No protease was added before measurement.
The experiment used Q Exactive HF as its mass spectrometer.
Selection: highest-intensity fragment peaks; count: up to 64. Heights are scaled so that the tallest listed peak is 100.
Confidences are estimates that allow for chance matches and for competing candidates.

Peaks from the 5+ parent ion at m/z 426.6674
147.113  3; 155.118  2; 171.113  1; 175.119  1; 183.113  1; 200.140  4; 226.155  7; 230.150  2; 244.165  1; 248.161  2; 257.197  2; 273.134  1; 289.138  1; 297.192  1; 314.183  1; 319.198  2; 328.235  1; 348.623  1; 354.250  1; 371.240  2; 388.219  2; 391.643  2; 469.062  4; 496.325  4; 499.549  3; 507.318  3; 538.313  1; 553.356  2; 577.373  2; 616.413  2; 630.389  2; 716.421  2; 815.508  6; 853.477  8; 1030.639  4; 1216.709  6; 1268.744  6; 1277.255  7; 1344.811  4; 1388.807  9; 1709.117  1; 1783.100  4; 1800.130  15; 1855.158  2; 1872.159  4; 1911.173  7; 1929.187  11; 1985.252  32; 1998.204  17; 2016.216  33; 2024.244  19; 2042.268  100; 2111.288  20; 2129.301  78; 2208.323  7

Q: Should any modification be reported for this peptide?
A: No, nothing to report.

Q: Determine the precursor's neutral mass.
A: The expression (m/z − 1.00728) × 5 evaluates to 2128.301 Da.

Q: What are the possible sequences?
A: SGGKAKKKKWSKGKVRDKL
Estimated confidence: 0.99

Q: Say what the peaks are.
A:
2042.27: y18
2129.30: precursor
1985.25: y17
2024.24: y18-H2O
1998.20: b18
1800.13: y15
1216.71: y10
815.51: y7
1783.10: y15-NH3
1344.81: y11
200.14: internal-KA
1030.64: y9
257.20: internal-KK
630.39: y5
328.24: internal-KAK
314.18: internal-GGKA

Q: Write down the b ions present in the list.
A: b18.

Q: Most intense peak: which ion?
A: At m/z 2042.268 the ion is y18, which denotes the last 18 residues (GGKAKKKKWSKGKVRDKL), charge 1+.